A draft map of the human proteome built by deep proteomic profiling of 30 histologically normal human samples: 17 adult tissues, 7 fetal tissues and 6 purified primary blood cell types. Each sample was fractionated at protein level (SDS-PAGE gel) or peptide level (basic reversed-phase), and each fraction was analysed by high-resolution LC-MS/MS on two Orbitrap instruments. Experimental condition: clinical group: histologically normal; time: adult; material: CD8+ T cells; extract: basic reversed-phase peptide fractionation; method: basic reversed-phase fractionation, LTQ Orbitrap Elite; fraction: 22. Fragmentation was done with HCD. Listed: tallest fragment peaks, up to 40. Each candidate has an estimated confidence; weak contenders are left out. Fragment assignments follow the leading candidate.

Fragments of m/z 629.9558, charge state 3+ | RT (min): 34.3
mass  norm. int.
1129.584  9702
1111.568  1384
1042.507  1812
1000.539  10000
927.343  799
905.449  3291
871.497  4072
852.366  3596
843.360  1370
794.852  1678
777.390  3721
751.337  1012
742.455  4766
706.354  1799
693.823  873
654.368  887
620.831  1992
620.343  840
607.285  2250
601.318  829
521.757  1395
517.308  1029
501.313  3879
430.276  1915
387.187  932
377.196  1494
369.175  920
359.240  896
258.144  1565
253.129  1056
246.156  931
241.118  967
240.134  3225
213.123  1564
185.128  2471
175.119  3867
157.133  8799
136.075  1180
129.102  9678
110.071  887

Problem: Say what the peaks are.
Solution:
* 175.119 = y1 +R
* 377.196 = y3 +AM
* 607.285 = y5 +TE
* 706.354 = y6 +V
* 777.390 = y7 +A
* 905.449 = y8 +Q
* 1042.507 = y9 +H
* 521.757 = y9 2+
* 693.823 = y12 2+ +EQS
* 751.337 = y13 2+ +D
* 794.852 = y14 2+ +S
* 852.366 = y15 2+ +D
* 185.128 = b2 +AL
* 387.187 = b4 +DS
* 843.360 = y15-H2O 2+
* 369.175 = b4-H2O
* 157.133 = a2
* 110.071 = H immonium

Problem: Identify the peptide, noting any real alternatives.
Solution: ALDSDEQSHQAVTEAMR, probability 99%

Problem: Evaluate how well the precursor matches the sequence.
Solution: Computed m/z 629.9549, giving +1.4 ppm error.

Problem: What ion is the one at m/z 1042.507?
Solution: m/z 1042.507 is identified as y9, representing the last 9 residues (HQAVTEAMR), charge 1+.